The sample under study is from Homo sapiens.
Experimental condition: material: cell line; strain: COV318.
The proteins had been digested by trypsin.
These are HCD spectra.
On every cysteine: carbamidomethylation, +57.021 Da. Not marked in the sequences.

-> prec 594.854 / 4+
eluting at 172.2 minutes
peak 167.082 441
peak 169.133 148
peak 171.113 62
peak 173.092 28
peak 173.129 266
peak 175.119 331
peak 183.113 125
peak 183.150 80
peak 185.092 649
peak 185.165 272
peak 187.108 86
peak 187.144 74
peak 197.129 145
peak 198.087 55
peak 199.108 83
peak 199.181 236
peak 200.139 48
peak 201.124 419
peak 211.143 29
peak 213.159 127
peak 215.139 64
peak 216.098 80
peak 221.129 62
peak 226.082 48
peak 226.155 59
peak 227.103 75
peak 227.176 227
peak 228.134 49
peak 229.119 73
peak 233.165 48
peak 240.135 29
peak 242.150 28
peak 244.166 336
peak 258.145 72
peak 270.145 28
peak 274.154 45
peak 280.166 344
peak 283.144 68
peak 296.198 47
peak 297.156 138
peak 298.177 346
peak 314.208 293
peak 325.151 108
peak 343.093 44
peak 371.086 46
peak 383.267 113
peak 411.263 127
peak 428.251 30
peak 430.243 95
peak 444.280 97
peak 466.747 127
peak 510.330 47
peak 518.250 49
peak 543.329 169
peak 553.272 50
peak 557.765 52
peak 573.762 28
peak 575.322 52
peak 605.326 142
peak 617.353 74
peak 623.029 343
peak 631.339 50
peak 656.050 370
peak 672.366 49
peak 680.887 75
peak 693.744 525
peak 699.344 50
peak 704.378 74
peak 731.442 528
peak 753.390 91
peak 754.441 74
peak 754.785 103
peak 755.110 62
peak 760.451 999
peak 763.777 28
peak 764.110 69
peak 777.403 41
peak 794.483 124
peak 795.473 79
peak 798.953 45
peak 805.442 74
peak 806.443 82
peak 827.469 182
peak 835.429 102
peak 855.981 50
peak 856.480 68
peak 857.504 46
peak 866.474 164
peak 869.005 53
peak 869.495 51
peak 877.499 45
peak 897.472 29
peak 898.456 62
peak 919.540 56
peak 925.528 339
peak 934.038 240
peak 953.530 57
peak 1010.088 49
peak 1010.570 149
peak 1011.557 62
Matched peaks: 167.082 is b2-H2O, 169.133 is int VP-CO, 173.129 is int SL-CO, 175.119 is y1, 183.113 is int SL-H2O, 183.150 is int PL-CO, 185.092 is b2, 185.165 is int LV-CO, 197.129 is int VP, 199.181 is int LL-CO, 201.124 is int SL, 211.143 is int PL, 213.159 is int LV, 227.176 is int LL, 280.166 is b3-H2O, 296.198 is int VPV, 298.177 is b3, 314.208 is int SLL, 383.267 is a4, 411.263 is b4, 430.243 is y4, 510.330 is b5, 543.329 is y5, 575.322 is y11-NH3^2, 623.029 is y18^3, 656.050 is y19^3, 672.366 is y6, 680.887 is y13^2, 693.744 is y20^3, 731.442 is y21^3, 760.451 is y22^3, 798.953 is y15-NH3^2, 827.469 is y16-NH3^2, 856.480 is y8, 925.528 is y18-NH3^2, 934.038 is y18^2, 953.530 is y9, 1010.570 is y10
Leading candidate: PSLLVPVGPRPPRGPLAELPSAR
Chance of being right: 99%
Formula: C108H182N32O28
Monoisotopic mass: 2375.3801 Da
Observed mass: 2375.387 Da
Residues the ladder does not order: P6-R10, P11-R13, L16-A17, P20-A22